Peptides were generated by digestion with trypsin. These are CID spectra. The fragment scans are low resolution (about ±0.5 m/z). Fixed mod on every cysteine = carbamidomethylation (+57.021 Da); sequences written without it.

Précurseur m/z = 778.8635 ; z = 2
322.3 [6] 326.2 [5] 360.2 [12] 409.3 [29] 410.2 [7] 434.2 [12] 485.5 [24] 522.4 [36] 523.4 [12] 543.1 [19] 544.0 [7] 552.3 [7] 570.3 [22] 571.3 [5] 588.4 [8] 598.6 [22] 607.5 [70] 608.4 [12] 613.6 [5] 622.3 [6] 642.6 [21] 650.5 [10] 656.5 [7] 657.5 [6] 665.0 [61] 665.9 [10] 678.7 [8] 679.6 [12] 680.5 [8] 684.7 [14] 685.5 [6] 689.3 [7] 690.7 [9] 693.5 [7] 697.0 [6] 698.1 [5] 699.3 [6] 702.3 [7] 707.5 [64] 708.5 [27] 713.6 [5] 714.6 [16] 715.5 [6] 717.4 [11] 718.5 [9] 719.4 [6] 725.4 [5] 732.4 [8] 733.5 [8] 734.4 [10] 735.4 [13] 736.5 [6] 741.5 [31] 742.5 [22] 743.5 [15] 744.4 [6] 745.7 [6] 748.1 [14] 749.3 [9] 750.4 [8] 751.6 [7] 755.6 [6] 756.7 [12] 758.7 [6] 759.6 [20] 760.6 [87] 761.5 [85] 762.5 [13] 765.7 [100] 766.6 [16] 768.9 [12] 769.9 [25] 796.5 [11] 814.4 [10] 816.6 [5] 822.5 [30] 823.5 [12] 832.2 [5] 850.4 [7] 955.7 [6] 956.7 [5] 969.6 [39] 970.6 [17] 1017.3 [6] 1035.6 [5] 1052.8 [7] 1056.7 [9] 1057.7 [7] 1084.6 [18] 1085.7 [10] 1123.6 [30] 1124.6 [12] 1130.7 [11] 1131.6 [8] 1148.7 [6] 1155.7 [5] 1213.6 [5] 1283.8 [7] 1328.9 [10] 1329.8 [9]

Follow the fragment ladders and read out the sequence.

Neutral precursor mass: 1555.712 Da, from m/z 778.8635 at charge 2+.

y ladder, read from the C-terminal end, beginning with water plus a proton (19.018):
y2 322.3: +303.3 = a gap (could be F + R, or M(+15.99) + R, in either order)
y3 409.3: +87.0 = S
y4 522.4: +113.1 = L/I
y5 650.5: +128.1 = K/Q
y6 707.5: +57.0 = G
y7 822.5: +115.0 = D
y8 969.6: +147.1 = F
y9 1084.6: +115.0 = D
y10 1213.6: +129.0 = E
From the end of the y ladder to the whole peptide (MH+): 343.1 = a gap, left open

Reading the b ions from the N-terminus, with a proton (1.007) as the start:
b ion 588.4: +587.4 = a gap, left open
b ion 735.4: +147.0 = F
b ion 850.4: +115.0 = D
b ion 1035.6: +185.2 = a gap (could be A + N, or G + K/Q, in either order)
b ion 1148.7: +113.1 = L/I
The last b ion falls 390.0 short of MH+ minus water, which corresponds to a gap, left open

Putting the steps together: [343.1]EDFDG(K/Q)LS[303.3]. This is not a full sequence. Mass does not tell L from I, so L stands for either.

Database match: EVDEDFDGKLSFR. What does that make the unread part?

Gap 343.1 -> EVD (343.138)
Gap 303.3 -> FR (303.170)
Its calculated mass is 1555.715 Da, and the precursor gives 1555.712.

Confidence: 0.99
Labelled peaks:
607.5 y10^2+
707.5 y6
665.0 y11^2+
969.6 y8
522.4 y4
822.5 y7
409.3 y3
708.5 y6 iso1
769.9 prec-18^2+
485.5 y8^2+
570.3 b5-18
543.1 y9^2+
1084.6 y9
970.6 y8 iso1
714.6 y12^2+
735.4 b6
523.4 y4 iso1
823.5 y7 iso1
717.4 b6-18
650.5 y5
1085.7 y9 iso1
588.4 b5
850.4 b7
410.2 y3 iso1
322.3 y2
1148.7 b10
736.5 b6 iso1
326.2 b3-18
1213.6 y10
1035.6 b9
571.3 b5-18 iso1